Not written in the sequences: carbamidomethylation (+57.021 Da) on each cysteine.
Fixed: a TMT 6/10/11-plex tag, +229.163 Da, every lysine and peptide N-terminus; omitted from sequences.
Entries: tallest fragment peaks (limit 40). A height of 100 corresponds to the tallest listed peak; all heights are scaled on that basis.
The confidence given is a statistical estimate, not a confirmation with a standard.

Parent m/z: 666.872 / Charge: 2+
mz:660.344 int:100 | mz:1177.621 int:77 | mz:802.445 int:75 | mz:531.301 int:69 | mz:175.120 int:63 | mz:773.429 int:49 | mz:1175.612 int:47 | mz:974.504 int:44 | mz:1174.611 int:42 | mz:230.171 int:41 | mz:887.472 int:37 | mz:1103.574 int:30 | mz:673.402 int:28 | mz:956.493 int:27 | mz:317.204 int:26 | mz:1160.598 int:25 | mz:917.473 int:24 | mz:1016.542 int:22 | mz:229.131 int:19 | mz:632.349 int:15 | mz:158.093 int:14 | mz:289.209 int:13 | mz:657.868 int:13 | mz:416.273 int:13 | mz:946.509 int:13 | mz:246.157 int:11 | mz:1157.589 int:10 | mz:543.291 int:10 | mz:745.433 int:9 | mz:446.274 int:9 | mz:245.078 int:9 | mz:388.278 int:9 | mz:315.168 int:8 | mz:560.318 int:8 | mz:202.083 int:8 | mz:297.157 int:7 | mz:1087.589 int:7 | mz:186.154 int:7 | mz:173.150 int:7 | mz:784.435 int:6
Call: SVDEINSIAR 99%
Formula: C53[13C]4H98N15[15N]O20
Theoretical neutral mass: 1331.7248 Da
Explained intensity: 77%
Bond coverage: 9 of 9
Protein match: Superfamily I DNA/RNA helicase (Dhaf_0634, B8FV53)
Location: 951-960
Taxon: Desulfitobacterium hafniense
Observed mass: 1331.729 Da
Order not fixed by the main ion series: none
Annotation: 158.09 y1-NH3; 175.12 y1; 202.08 int. NS; 229.13 y2-NH3; 230.17 intact tag; 245.08 int. DE; 246.16 y2; 289.21 a1; 297.16 int. INS-H2O; 315.17 int. INS; 317.20 b1; 388.28 a2; 416.27 b2; 446.27 y4; 531.30 b3; 543.29 y5-NH3; 560.32 y5; 632.35 a4; 657.87 prec-H2O²⁺; 660.34 b4; 673.40 y6; 745.43 a5; 773.43 b5; 784.44 y7-H2O; 802.45 y7; 887.47 b6; 917.47 y8; 946.51 a7; 956.49 b7-H2O; 974.50 b7; 1016.54 y9; 1087.59 b8

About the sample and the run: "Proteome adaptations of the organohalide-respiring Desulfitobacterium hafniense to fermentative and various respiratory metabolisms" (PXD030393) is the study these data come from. Source species: Desulfitobacterium hafniense DCB-2. Sample conditions: strain: DCB-2; material: cells; extract: OFF-Gel peptide fraction; fraction: 01. Peptides were generated by digestion with trypsin. Instrument = Orbitrap Fusion Lumos; fragmentation = HCD.